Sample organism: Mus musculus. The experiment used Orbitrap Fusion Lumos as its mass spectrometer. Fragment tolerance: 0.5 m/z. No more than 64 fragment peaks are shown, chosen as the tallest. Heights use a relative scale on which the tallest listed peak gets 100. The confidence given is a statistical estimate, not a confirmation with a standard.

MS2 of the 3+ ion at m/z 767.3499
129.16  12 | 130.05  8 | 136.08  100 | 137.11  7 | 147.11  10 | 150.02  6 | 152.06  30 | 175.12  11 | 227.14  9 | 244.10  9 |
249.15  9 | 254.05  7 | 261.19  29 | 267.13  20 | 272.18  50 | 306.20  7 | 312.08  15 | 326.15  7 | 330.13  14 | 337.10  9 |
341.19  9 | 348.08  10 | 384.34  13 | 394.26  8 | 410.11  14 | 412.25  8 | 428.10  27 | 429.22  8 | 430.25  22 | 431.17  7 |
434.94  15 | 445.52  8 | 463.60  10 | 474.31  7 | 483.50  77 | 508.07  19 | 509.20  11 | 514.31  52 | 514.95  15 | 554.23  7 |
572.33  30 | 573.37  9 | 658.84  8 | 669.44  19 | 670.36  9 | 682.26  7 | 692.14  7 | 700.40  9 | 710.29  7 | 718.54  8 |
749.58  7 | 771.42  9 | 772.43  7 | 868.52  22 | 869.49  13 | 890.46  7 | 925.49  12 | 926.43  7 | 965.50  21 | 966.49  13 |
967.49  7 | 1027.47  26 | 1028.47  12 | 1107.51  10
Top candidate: no reliable match
Measured neutral mass: 2299.028 Da